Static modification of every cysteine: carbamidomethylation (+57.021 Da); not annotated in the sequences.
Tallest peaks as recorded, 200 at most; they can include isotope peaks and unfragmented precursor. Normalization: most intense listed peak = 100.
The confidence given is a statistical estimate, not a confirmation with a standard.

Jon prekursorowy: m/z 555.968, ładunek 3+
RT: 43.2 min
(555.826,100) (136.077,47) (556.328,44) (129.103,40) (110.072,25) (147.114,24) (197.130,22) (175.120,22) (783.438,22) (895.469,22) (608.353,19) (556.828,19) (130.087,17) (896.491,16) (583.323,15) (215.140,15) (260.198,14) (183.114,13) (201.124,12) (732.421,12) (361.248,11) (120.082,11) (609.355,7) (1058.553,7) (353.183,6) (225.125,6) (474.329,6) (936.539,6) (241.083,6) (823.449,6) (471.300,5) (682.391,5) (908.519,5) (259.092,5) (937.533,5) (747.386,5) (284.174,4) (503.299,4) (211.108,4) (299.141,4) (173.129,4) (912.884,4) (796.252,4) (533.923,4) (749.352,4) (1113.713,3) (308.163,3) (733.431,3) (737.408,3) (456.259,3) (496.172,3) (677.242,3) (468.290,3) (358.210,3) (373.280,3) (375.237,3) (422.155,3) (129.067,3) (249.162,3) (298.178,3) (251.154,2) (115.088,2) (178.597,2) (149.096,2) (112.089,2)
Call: KQTIHYYEQ(+0.98)ITLK
Match confidence: 99%
Chemical formula: C77H120N18O23 | Matched intensity: 37% | Source protein: CMP-N-acetylneuraminate-beta-galactosamide-alpha-2,3-sialyltransferase 4 (ST3GAL4, Q11206) | Residues: 290-302 | Order not shown by the fragments: K1-T3, E8-Q9
Peak assignments: {"110.07": "imm H", "129.10": "y1-H2O", "130.09": "y1-NH3", "136.08": "imm Y", "147.11": "y1", "260.20": "y2", "358.21": "b3", "361.25": "y3", "422.16": "internal-YEQ(+0.98)", "471.30": "b4", "474.33": "y4", "608.35": "b5", "609.36": "b5 13C", "732.42": "y6", "733.43": "y6 13C", "895.47": "y7", "1058.55": "y8"}

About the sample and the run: Source species: Homo sapiens. The digesting enzyme was trypsin. Precursors were fragmented using HCD.